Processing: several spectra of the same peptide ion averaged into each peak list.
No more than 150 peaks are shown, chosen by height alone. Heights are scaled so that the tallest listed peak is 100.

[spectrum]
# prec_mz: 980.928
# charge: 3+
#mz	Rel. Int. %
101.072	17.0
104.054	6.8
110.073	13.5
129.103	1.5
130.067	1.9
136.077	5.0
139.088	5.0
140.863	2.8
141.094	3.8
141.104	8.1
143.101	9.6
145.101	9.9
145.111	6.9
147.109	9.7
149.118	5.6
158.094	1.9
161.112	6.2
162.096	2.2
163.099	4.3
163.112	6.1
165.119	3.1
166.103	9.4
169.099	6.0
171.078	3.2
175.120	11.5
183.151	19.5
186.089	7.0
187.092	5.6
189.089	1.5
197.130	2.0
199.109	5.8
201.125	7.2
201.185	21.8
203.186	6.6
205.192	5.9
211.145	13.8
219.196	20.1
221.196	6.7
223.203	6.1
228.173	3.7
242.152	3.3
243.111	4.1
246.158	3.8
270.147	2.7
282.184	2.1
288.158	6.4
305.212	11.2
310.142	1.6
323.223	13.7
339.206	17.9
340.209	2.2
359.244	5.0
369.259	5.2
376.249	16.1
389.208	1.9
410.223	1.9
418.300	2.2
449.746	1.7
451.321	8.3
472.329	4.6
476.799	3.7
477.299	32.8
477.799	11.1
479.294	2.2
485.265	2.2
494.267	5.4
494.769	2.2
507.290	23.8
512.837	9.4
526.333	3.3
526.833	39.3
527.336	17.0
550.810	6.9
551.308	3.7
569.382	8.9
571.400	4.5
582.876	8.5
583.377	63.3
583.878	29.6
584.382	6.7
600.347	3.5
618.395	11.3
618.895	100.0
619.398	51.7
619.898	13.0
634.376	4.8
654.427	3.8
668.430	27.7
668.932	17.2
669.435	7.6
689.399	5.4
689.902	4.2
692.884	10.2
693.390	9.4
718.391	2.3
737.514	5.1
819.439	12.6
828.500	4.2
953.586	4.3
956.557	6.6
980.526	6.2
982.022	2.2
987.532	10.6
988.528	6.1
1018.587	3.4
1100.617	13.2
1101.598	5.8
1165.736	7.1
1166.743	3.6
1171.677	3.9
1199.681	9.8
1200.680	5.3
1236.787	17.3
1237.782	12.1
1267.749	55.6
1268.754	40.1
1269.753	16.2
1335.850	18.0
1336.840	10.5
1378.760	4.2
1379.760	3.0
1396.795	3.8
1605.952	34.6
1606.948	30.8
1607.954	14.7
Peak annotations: 175.120: y1, 246.158: y2, 359.244: y3, 472.329: y4, 571.400: y5, 828.500: y7, 956.557: y8, 1267.749: y11, 634.376: y11 2+, 1605.952: y14, 737.514: b1, 369.259: b1 2+, 953.586: b3, 477.299: b3 2+, 526.833: b4 2+, 1165.736: b5, 583.377: b5 2+, 1236.787: b6, 618.895: b6 2+, 1335.850: b7, 668.430: b7 2+, 158.094: y1-NH3, 1378.760: y12-NH3, 689.399: y12-H2O 2+, 183.151: internal PL-CO, 197.130: internal VP, 199.109: internal PT, 211.145: internal PL, 242.152: internal LQ, 339.206: internal PLQ, 101.072: Imm-Q, 305.212: tag ion, 340.209: internal PLQ isotope, 477.799: b3 2+ isotope, 527.336: b4 2+ isotope, 583.878: b5 2+ isotope, 584.382: b5 2+ 2nd isotope, 619.398: b6 2+ isotope, 619.898: b6 2+ 2nd isotope, 668.932: b7 2+ isotope, 669.435: b7 2+ 2nd isotope, 689.902: y12-H2O 2+ isotope, 1166.743: b5 isotope, 1237.782: b6 isotope, 1268.754: y11 isotope, 1269.753: y11 2nd isotope, 1336.840: b7 isotope, 1379.760: y12-NH3 isotope, 1606.948: y14 isotope, 1607.954: y14 2nd isotope
Putative IDs: {"(+304.21)-K(+304.21)SEVLAVPLQPTLQQEVILAR": "very strong"}
Modifications: an iTRAQ 8-plex tag on the N-terminus and an iTRAQ 8-plex tag on K1; Chemical formula: C119[13C]14H230N34[15N]2O37; Intensity explained: 63%; Bond coverage: 14 of 20; Protein's organism: Escherichia coli; Residues the ladder does not order: S2-E3, P8-Q10, P11-L13, Q15-E16

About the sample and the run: The origin of the sample is Escherichia coli. Fragmentation | HCD.